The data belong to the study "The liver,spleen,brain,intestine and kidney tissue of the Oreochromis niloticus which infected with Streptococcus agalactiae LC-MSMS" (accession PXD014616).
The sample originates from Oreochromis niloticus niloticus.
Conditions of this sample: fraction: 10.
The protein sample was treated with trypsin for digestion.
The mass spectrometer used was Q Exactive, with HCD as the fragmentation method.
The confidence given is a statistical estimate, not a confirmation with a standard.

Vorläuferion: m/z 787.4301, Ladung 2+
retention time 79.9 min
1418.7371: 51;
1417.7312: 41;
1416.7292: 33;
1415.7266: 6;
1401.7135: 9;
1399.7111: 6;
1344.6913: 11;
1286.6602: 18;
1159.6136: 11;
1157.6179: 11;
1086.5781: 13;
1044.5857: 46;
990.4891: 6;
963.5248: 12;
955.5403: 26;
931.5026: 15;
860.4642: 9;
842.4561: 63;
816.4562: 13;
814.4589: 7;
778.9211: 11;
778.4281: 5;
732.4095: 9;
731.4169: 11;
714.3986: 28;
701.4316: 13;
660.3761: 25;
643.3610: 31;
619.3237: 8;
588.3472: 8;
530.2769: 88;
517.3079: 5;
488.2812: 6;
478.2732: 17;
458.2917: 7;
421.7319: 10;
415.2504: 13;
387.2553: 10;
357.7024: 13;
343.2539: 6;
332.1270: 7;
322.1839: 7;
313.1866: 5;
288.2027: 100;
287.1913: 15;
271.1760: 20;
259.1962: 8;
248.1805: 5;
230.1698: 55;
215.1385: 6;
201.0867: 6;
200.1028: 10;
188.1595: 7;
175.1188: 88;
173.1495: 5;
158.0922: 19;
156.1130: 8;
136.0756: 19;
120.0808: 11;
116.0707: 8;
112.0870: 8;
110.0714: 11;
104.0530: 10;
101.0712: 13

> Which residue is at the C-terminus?
Arginine (R)

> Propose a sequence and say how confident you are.
(tmt)-GQDLAQIMAEIR
Probability correct: 99%

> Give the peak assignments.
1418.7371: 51 none;
1417.7312: 41 none;
1416.7292: 33 none;
1415.7266: 6 none;
1401.7135: 9 none;
1399.7111: 6 none;
1344.6913: 11 none;
1286.6602: 18 b10;
1159.6136: 11 y10;
1157.6179: 11 b9;
1086.5781: 13 b8;
1044.5857: 46 y9;
990.4891: 6 none;
963.5248: 12 none;
955.5403: 26 b7;
931.5026: 15 y8;
860.4642: 9 y7;
842.4561: 63 b6;
816.4562: 13 none;
814.4589: 7 a6;
778.9211: 11 p-NH3 2+;
778.4281: 5 p-H2O 2+;
732.4095: 9 y6;
731.4169: 11 none;
714.3986: 28 b5;
701.4316: 13 none;
660.3761: 25 none;
643.3610: 31 b4;
619.3237: 8 y5;
588.3472: 8 none;
530.2769: 88 b3;
517.3079: 5 none;
488.2812: 6 y4;
478.2732: 17 none;
458.2917: 7 none;
421.7319: 10 y7-H2O 2+;
415.2504: 13 b2;
387.2553: 10 a2;
357.7024: 13 y6-H2O 2+;
343.2539: 6 none;
332.1270: 7 MAE internal;
322.1839: 7 none;
313.1866: 5 LAQ internal;
288.2027: 100 y2;
287.1913: 15 b1;
271.1760: 20 y2-NH3;
259.1962: 8 a1;
248.1805: 5 none;
230.1698: 55 whole tag;
215.1385: 6 none;
201.0867: 6 AE internal;
200.1028: 10 AQ internal;
188.1595: 7 none;
175.1188: 88 y1;
173.1495: 5 none;
158.0922: 19 y1-NH3;
156.1130: 8 none;
136.0756: 19 none;
120.0808: 11 none;
116.0707: 8 none;
112.0870: 8 imm(R-NH3);
110.0714: 11 none;
104.0530: 10 imm(M);
101.0712: 13 imm(Q)

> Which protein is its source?
Keratin 18a, tandem duplicate 1 (krt18a.1, I3JRH6), residues 263 to 274.